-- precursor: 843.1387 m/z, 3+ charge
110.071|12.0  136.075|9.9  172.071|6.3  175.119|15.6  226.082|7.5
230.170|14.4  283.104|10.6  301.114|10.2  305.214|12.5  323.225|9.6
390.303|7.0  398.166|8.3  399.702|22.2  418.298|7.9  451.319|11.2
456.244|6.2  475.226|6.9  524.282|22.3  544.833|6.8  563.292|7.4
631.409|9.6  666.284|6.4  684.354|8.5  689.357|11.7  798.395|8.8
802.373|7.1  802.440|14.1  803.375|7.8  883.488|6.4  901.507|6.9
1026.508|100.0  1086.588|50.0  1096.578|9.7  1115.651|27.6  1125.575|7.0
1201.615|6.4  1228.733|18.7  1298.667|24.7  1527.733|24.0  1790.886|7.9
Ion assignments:
imm Y	136.075
y1	175.119
DGQ internal	301.114
intact tag	305.214
PDGQ internal	398.166
y4	475.226
y6	689.357
y7	802.440
y8	901.507
y10	1086.588
y11	1201.615
y12	1298.667
y16	1790.886
Ranking:
* [TMTpro]-K[TMTpro]SYELPDGQVITIGNER, 99%
PTMs: a TMTpro tag on the N-terminus and a TMTpro tag on K1 | Calculated monoisotopic mass: 2526.3939 Da | Precursor mass error: +0.1 ppm | Bonds covered: 9 of 16 | Specificity: one end was not made by the enzyme | Order not shown by the fragments: S2-L5, G8-Q9, T12-I13, G14-E16

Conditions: The sample derives from Mus musculus. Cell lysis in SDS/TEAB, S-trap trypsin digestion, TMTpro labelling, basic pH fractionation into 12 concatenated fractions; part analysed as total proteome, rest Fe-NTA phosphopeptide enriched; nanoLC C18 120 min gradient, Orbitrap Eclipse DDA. Experimental condition: material: chondrocytes; extract: total protein (unenriched); fraction: 05. Digestion enzyme: trypsin.